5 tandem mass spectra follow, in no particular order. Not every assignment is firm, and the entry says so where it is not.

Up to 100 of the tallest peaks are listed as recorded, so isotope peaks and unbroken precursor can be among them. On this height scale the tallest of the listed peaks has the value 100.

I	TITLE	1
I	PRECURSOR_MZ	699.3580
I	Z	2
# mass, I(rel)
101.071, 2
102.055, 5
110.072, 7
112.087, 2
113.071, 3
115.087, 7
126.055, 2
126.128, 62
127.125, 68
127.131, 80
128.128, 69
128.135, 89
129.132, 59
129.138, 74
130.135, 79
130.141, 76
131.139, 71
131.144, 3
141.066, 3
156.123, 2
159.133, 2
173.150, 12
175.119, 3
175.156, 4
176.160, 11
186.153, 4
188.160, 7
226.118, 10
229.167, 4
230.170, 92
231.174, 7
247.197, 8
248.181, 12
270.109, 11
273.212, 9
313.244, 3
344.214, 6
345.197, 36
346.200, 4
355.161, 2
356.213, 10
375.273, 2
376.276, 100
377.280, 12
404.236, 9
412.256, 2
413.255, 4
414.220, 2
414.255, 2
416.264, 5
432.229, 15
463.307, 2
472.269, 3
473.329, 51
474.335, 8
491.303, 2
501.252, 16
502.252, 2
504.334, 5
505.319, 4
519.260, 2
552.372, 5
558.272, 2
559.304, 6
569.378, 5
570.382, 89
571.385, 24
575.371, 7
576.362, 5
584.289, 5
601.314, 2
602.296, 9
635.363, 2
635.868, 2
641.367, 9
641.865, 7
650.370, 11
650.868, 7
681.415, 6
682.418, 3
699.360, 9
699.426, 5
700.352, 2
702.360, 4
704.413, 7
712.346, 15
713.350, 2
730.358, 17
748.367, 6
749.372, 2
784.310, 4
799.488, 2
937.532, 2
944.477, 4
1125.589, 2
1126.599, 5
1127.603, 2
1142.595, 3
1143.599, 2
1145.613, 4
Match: [TMT6plex]-DSS[Phospho]TQPPK[TMT6plex], 65% / [TMT6plex]-DSST[Phospho]QPPK[TMT6plex], 30%
Positional isomers that this scan does not fully resolve.
Peak identities, assuming the first:
| m/z | ion |
|---|---|
| 376.276 | y1 |
| 473.329 | y2 |
| 570.382 | y3 |
| 799.488 | y5 |
| 345.197 | b1 |
| 432.229 | b2 |
| 552.372 | y3-H2O |
| 681.415 | y4-NH3 |
| 414.220 | b2-H2O |
| 501.252 | b3-H3PO4 |
| 602.296 | b4-H3PO4 |
| 730.358 | b5-H3PO4 |
| 404.236 | a2 |
| 650.370 | parent-H3PO4 2+ |
| 699.360 | parent 2+ |
| 226.118 | int. QP |
| 101.071 | Imm-Q |
| 230.170 | intact tag |
| 126.128 | reporter ion |
| 127.125 | reporter ion |
| 127.131 | reporter ion |
| 128.128 | reporter ion |
| 128.135 | reporter ion |
| 129.132 | reporter ion |
| 129.138 | reporter ion |
| 130.135 | reporter ion |
| 130.141 | reporter ion |
| 131.139 | reporter ion |
| 131.144 | reporter ion |
| 231.174 | intact tag iso1 |
| 346.200 | b1 iso1 |
| 377.280 | y1 iso1 |
| 474.335 | y2 iso1 |
| 502.252 | b3-H3PO4 iso1 |
| 571.385 | y3 iso1 |
| 650.868 | parent-H3PO4 2+ iso1 |
| 682.418 | y4-NH3 iso1 |

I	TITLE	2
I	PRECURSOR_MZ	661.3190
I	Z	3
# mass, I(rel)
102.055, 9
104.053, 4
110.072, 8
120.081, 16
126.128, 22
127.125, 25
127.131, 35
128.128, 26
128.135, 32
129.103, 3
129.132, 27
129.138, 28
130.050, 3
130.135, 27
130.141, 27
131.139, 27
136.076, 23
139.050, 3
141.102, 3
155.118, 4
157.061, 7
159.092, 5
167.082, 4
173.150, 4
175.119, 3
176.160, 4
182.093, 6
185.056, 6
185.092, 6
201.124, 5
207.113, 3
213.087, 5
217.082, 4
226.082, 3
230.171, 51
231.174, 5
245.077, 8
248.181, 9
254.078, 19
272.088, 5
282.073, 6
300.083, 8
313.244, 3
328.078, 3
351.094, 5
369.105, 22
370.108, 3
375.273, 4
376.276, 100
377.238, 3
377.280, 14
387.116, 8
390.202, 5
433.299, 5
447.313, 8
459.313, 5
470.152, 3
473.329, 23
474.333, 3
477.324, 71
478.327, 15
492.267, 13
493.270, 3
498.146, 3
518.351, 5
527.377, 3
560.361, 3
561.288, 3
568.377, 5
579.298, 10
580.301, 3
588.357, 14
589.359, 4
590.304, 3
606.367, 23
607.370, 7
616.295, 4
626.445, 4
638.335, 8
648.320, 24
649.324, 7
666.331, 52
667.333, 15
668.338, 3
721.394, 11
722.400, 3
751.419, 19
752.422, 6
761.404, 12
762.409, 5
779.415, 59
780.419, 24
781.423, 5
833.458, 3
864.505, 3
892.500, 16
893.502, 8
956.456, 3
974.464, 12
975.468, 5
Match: [TMT6plex]-FDSSLLS[Phospho]SDDETK[TMT6plex], 55% / [TMT6plex]-FDSSLLSS[Phospho]DDETK[TMT6plex], 45%
Positional isomers that this scan does not fully resolve.
Peak identities, assuming the first:
| m/z | ion |
|---|---|
| 376.276 | y1 |
| 477.324 | y2 |
| 606.367 | y3 |
| 721.394 | y4 |
| 377.238 | b1 |
| 492.267 | b2 |
| 579.298 | b3 |
| 666.331 | b4 |
| 779.415 | b5 |
| 892.500 | b6 |
| 459.313 | y2-H2O |
| 588.357 | y3-H2O |
| 561.288 | b3-H2O |
| 648.320 | b4-H2O |
| 761.404 | b5-H2O |
| 638.335 | a4 |
| 751.419 | a5 |
| 864.505 | a6 |
| 201.124 | int. SL |
| 217.082 | int. DE-CO |
| 245.077 | int. DE |
| 102.055 | Imm-E |
| 120.081 | Imm-F |
| 230.171 | intact tag |
| 126.128 | reporter ion |
| 127.125 | reporter ion |
| 127.131 | reporter ion |
| 128.128 | reporter ion |
| 128.135 | reporter ion |
| 129.132 | reporter ion |
| 129.138 | reporter ion |
| 130.135 | reporter ion |
| 130.141 | reporter ion |
| 131.139 | reporter ion |
| 231.174 | intact tag iso1 |
| 377.280 | y1 iso1 |
| 478.327 | y2 iso1 |
| 493.270 | b2 iso1 |
| 580.301 | b3 iso1 |
| 589.359 | y3-H2O iso1 |
| 607.370 | y3 iso1 |
| 649.324 | b4-H2O iso1 |
| 667.333 | b4 iso1 |
| 668.338 | b4 iso2 |
| 722.400 | y4 iso1 |
| 752.422 | a5 iso1 |
| 762.409 | b5-H2O iso1 |
| 780.419 | b5 iso1 |
| 781.423 | b5 iso2 |
| 893.502 | b6 iso1 |

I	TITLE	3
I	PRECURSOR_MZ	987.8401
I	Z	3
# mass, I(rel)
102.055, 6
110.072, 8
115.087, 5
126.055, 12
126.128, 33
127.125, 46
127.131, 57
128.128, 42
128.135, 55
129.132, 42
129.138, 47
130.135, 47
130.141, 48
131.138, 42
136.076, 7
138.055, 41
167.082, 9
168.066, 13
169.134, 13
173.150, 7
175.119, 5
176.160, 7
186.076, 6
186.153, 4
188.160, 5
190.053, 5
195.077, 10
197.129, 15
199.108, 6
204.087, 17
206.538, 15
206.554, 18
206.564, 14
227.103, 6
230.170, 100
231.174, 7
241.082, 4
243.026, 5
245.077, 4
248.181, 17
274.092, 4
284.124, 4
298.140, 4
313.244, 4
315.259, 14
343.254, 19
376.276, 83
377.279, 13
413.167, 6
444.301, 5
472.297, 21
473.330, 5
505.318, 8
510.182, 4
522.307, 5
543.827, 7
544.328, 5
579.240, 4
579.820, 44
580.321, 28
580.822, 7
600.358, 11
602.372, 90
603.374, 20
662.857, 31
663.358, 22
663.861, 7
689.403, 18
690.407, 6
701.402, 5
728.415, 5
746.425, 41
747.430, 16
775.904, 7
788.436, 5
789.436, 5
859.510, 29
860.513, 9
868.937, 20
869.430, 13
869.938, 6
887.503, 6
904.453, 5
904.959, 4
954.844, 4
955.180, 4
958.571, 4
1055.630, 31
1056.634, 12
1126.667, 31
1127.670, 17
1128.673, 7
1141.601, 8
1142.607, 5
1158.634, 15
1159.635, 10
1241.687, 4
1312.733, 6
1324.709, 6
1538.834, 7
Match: [TMT6plex]-LEQTSVRDPS[Phospho]PEADAPVLGSPEK[TMT6plex] picked at isotope +1, 99%
Formula: C119[13C]8H209N30[15N]2O46P
Stretches of unproven order: P9-S10, P11-E12
Peak identities:
| m/z | ion |
|---|---|
| 376.276 | y1 |
| 505.318 | y2 |
| 602.372 | y3 |
| 689.403 | y4 |
| 746.425 | y5 |
| 859.510 | y6 |
| 958.571 | y7 |
| 1055.630 | y8 |
| 1126.667 | y9 |
| 1241.687 | y10 |
| 1312.733 | y11 |
| 1538.834 | y13 |
| 343.254 | b1 |
| 472.297 | b2 |
| 600.358 | b3 |
| 701.402 | b4 |
| 788.436 | b5 |
| 887.503 | b6 |
| 522.307 | b7 2+ |
| 1158.634 | b8 |
| 579.820 | b8 2+ |
| 728.415 | y5-H2O |
| 1141.601 | b8-NH3 |
| 1324.709 | b10-H3PO4 |
| 662.857 | b10-H3PO4 2+ |
| 775.904 | b12-H3PO4 2+ |
| 868.937 | b14-H3PO4 2+ |
| 904.453 | b15-H3PO4 2+ |
| 315.259 | a1 |
| 444.301 | a2 |
| 954.844 | parent-H3PO4 3+ |
| 169.134 | int. PV-CO |
| 197.129 | int. PV |
| 199.108 | int. PE-CO |
| 227.103 | int. PE |
| 284.124 | int. DAP |
| 298.140 | int. PEA |
| 413.167 | int. PEAD |
| 102.055 | Imm-E |
| 230.170 | intact tag |
| 126.128 | reporter ion |
| 127.125 | reporter ion |
| 127.131 | reporter ion |
| 128.128 | reporter ion |
| 128.135 | reporter ion |
| 129.132 | reporter ion |
| 129.138 | reporter ion |
| 130.135 | reporter ion |
| 130.141 | reporter ion |
| 131.138 | reporter ion |
| 231.174 | intact tag iso1 |
| 377.279 | y1 iso1 |
| 580.321 | b8 2+ iso1 |
| 580.822 | b8 2+ iso2 |
| 603.374 | y3 iso1 |
| 663.358 | b10-H3PO4 2+ iso1 |
| 663.861 | b10-H3PO4 2+ iso2 |
| 690.407 | y4 iso1 |
| 747.430 | y5 iso1 |
| 789.436 | b5 iso1 |
| 860.513 | y6 iso1 |
| 869.430 | b14-H3PO4 2+ iso1 |
| 869.938 | b14-H3PO4 2+ iso2 |
| 904.959 | b15-H3PO4 2+ iso1 |
| 955.180 | parent-H3PO4 3+ iso1 |
| 1056.634 | y8 iso1 |
| 1127.670 | y9 iso1 |
| 1128.673 | y9 iso2 |
| 1142.607 | b8-NH3 iso1 |
| 1159.635 | b8 iso1 |

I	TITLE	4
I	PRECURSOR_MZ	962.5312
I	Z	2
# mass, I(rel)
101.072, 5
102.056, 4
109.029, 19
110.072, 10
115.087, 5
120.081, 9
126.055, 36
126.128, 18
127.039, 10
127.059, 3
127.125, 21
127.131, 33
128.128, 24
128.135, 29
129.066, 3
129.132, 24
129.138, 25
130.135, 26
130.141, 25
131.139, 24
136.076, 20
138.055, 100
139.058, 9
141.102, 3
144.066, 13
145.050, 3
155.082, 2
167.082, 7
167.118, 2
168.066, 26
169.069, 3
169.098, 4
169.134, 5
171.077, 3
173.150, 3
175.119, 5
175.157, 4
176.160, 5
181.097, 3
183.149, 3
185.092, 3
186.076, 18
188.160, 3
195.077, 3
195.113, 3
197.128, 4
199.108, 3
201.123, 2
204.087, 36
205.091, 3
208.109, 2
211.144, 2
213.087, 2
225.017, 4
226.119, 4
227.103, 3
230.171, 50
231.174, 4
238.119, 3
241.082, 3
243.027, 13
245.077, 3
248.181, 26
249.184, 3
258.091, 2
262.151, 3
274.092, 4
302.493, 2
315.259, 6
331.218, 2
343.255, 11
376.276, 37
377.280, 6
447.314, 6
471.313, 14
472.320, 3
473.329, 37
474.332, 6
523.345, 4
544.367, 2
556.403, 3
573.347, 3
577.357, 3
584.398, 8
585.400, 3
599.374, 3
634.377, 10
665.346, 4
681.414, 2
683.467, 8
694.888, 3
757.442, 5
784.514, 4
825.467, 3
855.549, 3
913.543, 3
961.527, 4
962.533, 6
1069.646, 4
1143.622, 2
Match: [TMT6plex]-IQIVTAVDASGS[Phospho]PK[TMT6plex], 75% / [TMT6plex]-IQIVTAVDAS[Phospho]GSPK[TMT6plex], 20%
Positional isomers that this scan does not fully resolve.
Peak identities, assuming the first:
| m/z | ion |
|---|---|
| 376.276 | y1 |
| 473.329 | y2 |
| 343.255 | b1 |
| 471.313 | b2 |
| 584.398 | b3 |
| 683.467 | b4 |
| 784.514 | b5 |
| 855.549 | b6 |
| 1069.646 | b8 |
| 599.374 | y4-H3PO4 |
| 757.442 | y6-H3PO4 |
| 1143.622 | y10-H3PO4 |
| 315.259 | a1 |
| 556.403 | a3 |
| 913.543 | parent-H3PO4 2+ |
| 962.533 | parent 2+ |
| 101.072 | Imm-Q |
| 230.171 | intact tag |
| 126.128 | reporter ion |
| 127.125 | reporter ion |
| 127.131 | reporter ion |
| 128.128 | reporter ion |
| 128.135 | reporter ion |
| 129.132 | reporter ion |
| 129.138 | reporter ion |
| 130.135 | reporter ion |
| 130.141 | reporter ion |
| 131.139 | reporter ion |
| 231.174 | intact tag iso1 |
| 377.280 | y1 iso1 |
| 472.320 | b2 iso1 |
| 474.332 | y2 iso1 |
| 585.400 | b3 iso1 |

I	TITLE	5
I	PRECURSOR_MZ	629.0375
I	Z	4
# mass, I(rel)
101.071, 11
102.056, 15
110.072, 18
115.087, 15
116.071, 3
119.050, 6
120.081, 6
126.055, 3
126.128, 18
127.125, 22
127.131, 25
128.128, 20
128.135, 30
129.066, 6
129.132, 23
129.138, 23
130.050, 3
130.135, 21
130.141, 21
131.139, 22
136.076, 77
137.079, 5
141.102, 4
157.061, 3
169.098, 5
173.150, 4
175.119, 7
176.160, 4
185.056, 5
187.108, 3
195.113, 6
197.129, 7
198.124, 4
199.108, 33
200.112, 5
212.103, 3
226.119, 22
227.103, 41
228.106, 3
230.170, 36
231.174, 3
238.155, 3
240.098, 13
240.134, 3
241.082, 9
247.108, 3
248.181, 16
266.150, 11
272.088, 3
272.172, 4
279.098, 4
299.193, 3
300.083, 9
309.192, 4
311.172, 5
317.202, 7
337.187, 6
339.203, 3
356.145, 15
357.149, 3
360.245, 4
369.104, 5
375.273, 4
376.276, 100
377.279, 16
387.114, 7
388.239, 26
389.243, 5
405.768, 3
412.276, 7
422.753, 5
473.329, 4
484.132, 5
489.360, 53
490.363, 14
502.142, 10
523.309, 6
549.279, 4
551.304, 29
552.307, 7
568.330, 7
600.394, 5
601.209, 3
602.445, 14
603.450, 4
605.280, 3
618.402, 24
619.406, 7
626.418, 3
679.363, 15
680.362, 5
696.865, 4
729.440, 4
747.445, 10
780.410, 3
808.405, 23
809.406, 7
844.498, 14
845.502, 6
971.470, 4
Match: [TMT6plex]-SAYQEYDS[Phospho]DSDVPEELK[TMT6plex], 55% / [TMT6plex]-SAYQEYDSDS[Phospho]DVPEELK[TMT6plex], 45%
Positional isomers that this scan does not fully resolve.
Peak identities, assuming the first:
| m/z | ion |
|---|---|
| 376.276 | y1 |
| 489.360 | y2 |
| 618.402 | y3 |
| 747.445 | y4 |
| 844.498 | y5 |
| 422.753 | y5 2+ |
| 317.202 | b1 |
| 388.239 | b2 |
| 551.304 | b3 |
| 679.363 | b4 |
| 808.405 | b5 |
| 971.470 | b6 |
| 600.394 | y3-H2O |
| 729.440 | y4-H2O |
| 360.245 | a2 |
| 523.309 | a3 |
| 780.410 | a5 |
| 197.129 | int. VP |
| 199.108 | int. PE-CO |
| 227.103 | int. PE |
| 279.098 | int. YD |
| 356.145 | int. PEE |
| 101.071 | Imm-Q |
| 102.056 | Imm-E |
| 136.076 | Imm-Y |
| 230.170 | intact tag |
| 126.128 | reporter ion |
| 127.125 | reporter ion |
| 127.131 | reporter ion |
| 128.128 | reporter ion |
| 128.135 | reporter ion |
| 129.132 | reporter ion |
| 129.138 | reporter ion |
| 130.135 | reporter ion |
| 130.141 | reporter ion |
| 131.139 | reporter ion |
| 137.079 | Imm-Y iso1 |
| 200.112 | int. PE-CO iso1 |
| 228.106 | int. PE iso1 |
| 231.174 | intact tag iso1 |
| 357.149 | int. PEE iso1 |
| 377.279 | y1 iso1 |
| 389.243 | b2 iso1 |
| 490.363 | y2 iso1 |
| 552.307 | b3 iso1 |
| 619.406 | y3 iso1 |
| 680.362 | b4 iso1 |
| 809.406 | b5 iso1 |
| 845.502 | y5 iso1 |

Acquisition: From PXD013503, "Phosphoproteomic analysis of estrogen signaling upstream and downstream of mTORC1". Biological source: Homo sapiens. Data acquired on Q Exactive.